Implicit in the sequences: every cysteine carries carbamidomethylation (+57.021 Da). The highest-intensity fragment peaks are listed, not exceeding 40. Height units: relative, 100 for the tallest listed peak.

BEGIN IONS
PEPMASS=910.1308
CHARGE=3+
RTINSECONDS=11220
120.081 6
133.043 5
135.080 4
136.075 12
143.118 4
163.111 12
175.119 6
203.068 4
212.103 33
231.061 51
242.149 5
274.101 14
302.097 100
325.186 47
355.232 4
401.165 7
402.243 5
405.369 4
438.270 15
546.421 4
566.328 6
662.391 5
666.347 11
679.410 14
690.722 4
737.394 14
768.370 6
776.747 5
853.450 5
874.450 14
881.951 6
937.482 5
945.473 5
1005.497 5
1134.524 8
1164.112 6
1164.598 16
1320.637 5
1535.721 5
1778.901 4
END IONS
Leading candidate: DDAVPNLIQLITNSVEMHAYTVQR via the M+1 peak
Match confidence: 0.90
Modifications: none
Chemical formula: C118H191N33O39S
Calculated mass: 2726.3698 Da
Backbone bonds with an ion: 13 of 23
Organism: Homo sapiens
Residues the ladder does not order: P5-I8, Q9-I11, T12-N13, S14-V15, Y20-T21, V22-Q23
Matched peaks: 302.10: b3+, 231.06: b2+, 325.19: int(PNL), 212.10: int(PN), 438.27: int(PNLI), 737.39: y6+, 679.41: int(PNLIQL), 274.10: a3+, 874.45: y7+, 136.08: immonium Y, 666.35: y5+, 1134.52: y9+, 401.17: b4+, 768.37: y13++, 175.12: y1+, 566.33: int(PNLIQ), 1164.11: y20++, 242.15: int(IQ), 1005.50: y8+, 1535.72: y13+, 1320.64: y11+, 402.24: y3+, 945.47: y16++, 355.23: int(LIQ), 203.07: a2+

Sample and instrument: The material is from Homo sapiens. Digestion was done with trypsin. Precursor fragmentation: HCD.